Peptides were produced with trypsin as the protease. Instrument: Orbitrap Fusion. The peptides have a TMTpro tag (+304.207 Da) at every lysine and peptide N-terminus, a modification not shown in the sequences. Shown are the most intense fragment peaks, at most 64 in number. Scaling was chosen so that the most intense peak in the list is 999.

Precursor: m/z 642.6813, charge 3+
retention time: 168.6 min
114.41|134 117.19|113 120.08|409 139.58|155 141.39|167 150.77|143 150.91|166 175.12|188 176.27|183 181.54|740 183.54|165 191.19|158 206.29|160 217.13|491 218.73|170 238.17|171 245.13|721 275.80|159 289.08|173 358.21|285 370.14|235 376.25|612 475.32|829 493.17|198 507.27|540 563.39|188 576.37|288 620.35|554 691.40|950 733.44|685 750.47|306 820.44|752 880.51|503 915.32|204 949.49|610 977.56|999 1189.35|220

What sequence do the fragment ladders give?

The neutral mass of the precursor (m/z 642.6813, 3+) is 1925.022 Da.

Beginning at water plus a proton (19.018), read the y ions from the C-terminus:
y1 175.12: +156.10 = R
y(n) 507.27: +332.15 = residues left unassigned
y(n) 620.35: +113.08 = L/I
y(n) 733.44: +113.09 = L/I
y(n) 880.51: +147.07 = F
y(n) 977.56: +97.05 = P
Remaining mass between the last y ion and MH+: 948.47 = residues left unassigned

From the N-terminus, the b series, with one proton (1.007) as its origin:
b1 376.25: +375.24 = A with the terminal +304.21
b2 475.32: +99.07 = V
b3 576.37: +101.05 = T
b4 691.40: +115.03 = D
b5 820.44: +129.04 = E
b6 949.49: +129.05 = E

Combined: AVTDEEPFLL[332.15 Da]R. These steps give only the mass of each gap. I and L are not distinguished.

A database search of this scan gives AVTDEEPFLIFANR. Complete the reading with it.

332.15: FAN, 332.148 by calculation
Calculated mass 1925.022 Da; observed 1925.022 Da.

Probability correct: 99%
Fragment ions: 120.08 -> Imm-F | 175.12 -> y1 | 217.13 -> internal PF-CO | 245.13 -> internal PF | 358.21 -> internal PFL | 376.25 -> b1 | 475.32 -> b2 | 507.27 -> y4 | 576.37 -> b3 | 620.35 -> y5 | 691.40 -> b4 | 733.44 -> y6 | 820.44 -> b5 | 880.51 -> y7 | 949.49 -> b6 | 977.56 -> y8